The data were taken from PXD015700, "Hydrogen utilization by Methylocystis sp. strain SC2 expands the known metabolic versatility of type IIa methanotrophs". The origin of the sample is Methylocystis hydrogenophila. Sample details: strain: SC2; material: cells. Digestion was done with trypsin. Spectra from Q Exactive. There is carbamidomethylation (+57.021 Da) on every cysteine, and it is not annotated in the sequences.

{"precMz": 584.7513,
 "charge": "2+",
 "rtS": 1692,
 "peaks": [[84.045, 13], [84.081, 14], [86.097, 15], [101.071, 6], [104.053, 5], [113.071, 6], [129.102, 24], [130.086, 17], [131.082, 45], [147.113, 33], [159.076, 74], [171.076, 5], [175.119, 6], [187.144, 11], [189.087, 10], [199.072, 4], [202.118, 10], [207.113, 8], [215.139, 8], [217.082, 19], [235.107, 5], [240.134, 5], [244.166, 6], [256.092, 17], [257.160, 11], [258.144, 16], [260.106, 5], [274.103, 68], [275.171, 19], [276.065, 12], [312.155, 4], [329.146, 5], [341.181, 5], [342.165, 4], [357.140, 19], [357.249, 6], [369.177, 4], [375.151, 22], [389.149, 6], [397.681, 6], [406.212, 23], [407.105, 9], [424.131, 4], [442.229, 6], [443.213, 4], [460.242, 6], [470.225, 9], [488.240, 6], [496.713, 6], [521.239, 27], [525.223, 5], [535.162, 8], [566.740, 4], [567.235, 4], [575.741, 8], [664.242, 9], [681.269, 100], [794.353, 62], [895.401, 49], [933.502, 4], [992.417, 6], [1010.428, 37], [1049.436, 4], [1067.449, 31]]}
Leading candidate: TGDTLCDMQK - 99%
Modifications: only the fixed ones; Calculated mass: 1167.4900 Da; Intensity explained: 88%; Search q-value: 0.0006
Matched peaks:
84.05  immonium Q-NH3
84.08  immonium K-NH3
86.10  immonium L/I
101.07  immonium Q
104.05  immonium M
129.10  y_1-H2O+
130.09  y_1-NH3+
131.08  a_2+
147.11  y_1+
159.08  b_2+
187.14  internal-TL-CO
189.09  internal-DT-CO
199.07  internal-DT-H2O
215.14  internal-TL
217.08  internal-DT
256.09  b_3-H2O+
257.16  y_2-H2O+
258.14  y_2-NH3+
260.11  internal-MQ
274.10  b_3+
275.17  y_2+
276.07  internal-CD
357.14  b_4-H2O+
375.15  b_4+
389.15  internal-LCD
397.68  y_6++
406.21  y_3+
407.11  internal-CDM
470.23  b_5-H2O+
496.71  y_8-H2O++
521.24  y_4+
525.22  y_9-H2O++
535.16  internal-CDMQ
575.74  prec-H2O++
664.24  y_5-NH3+
681.27  y_5+
794.35  y_6+
895.40  y_7+
992.42  y_8-H2O+
1010.43  y_8+
1049.44  y_9-H2O+
1067.45  y_9+